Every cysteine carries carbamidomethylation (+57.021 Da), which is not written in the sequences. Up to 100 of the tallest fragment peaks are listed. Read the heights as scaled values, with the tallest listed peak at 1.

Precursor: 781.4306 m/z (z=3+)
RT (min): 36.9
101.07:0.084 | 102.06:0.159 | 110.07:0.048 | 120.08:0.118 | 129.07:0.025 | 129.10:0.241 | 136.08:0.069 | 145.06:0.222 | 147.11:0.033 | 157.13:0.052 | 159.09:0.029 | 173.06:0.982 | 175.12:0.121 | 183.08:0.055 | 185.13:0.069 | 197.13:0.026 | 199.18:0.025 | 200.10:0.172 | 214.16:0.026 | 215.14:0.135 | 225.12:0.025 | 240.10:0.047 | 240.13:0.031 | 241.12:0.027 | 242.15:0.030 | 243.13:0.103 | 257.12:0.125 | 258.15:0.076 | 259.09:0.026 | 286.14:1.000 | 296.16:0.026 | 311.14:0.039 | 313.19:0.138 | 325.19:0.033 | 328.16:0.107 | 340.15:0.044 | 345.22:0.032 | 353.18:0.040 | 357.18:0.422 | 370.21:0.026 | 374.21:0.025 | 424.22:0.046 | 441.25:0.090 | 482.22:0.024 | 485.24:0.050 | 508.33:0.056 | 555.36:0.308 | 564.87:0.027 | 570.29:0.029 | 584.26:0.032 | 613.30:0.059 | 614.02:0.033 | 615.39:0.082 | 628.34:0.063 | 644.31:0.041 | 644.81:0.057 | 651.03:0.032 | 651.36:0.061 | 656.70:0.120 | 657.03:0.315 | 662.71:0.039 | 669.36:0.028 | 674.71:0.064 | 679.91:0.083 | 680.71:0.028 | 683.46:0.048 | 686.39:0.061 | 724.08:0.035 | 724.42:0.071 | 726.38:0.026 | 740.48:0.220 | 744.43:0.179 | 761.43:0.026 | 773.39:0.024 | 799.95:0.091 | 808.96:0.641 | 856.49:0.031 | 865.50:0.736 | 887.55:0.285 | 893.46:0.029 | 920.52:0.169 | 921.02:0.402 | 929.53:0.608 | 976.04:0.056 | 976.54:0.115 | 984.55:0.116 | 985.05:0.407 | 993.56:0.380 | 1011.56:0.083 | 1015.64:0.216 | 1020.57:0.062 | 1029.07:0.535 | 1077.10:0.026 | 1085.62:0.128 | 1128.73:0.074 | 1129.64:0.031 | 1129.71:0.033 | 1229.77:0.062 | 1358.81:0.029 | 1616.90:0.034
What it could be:
  (+43.01)-ELAQQIEEETIKFGKPLGIR (0.99)
Mods: carbamylation on the N-terminus; Share of listed intensity explained: 83%; Bond coverage: 17 of 19; Protein match: Probable ATP-dependent RNA helicase DDX23 (DDX23, Q9BUQ8); Protein positions: 479-498; Organism: Homo sapiens; Residues the ladder does not order: P16-L17, G18-I19
Peak annotations:
* 175.12 = y1
* 345.22 = y3
* 555.36 = y5
* 683.46 = y6
* 740.48 = y7
* 887.55 = y8
* 1015.64 = y9
* 508.33 = y9^2
* 1128.73 = y10
* 564.87 = y10^2
* 1229.77 = y11
* 615.39 = y11^2
* 1358.81 = y12
* 679.91 = y12^2
* 744.43 = y13^2
* 1616.90 = y14
* 808.96 = y14^2
* 865.50 = y15^2
* 929.53 = y16^2
* 993.56 = y17^2
* 662.71 = y17^3
* 1029.07 = y18^2
* 686.39 = y18^3
* 1085.62 = y19^2
* 724.08 = y19^3
* 173.06 = b1
* 286.14 = b2
* 357.18 = b3
* 485.24 = b4
* 613.30 = b5
* 726.38 = b6
* 799.95 = y14-18^2
* 856.49 = y15-18^2
* 920.52 = y16-18^2
* 921.02 = y16-17^2
* 984.55 = y17-18^2
* 985.05 = y17-17^2
* 1020.57 = y18-17^2
* 1077.10 = y19-17^2
* 145.06 = a1
* 258.15 = a2
* 157.13 = internal LA-28
* 185.13 = internal LA
* 197.13 = internal TI-18
* 200.10 = internal AQ
* 214.16 = internal QI-28
* 215.14 = internal TI
* 225.12 = internal IE-18
* 242.15 = internal QI
* 243.13 = internal IE
* 257.12 = internal QQ
* 259.09 = internal EE
* 313.19 = internal LAQ
* 328.16 = internal AQQ
* 370.21 = internal QQI
* 441.25 = internal LAQQ
* 101.07 = imm. Q
* 102.06 = imm. E
* 120.08 = imm. F
* 724.42 = y19^3 iso1

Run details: Sample origin: Homo sapiens. Sample details: clinical group: histologically normal; time: fetal; material: ovary; extract: basic reversed-phase peptide fractionation; method: basic reversed-phase fractionation, LTQ Orbitrap Velos; fraction: 16. Enzymatic digestion was performed using trypsin. MS2 fragmentation method: HCD.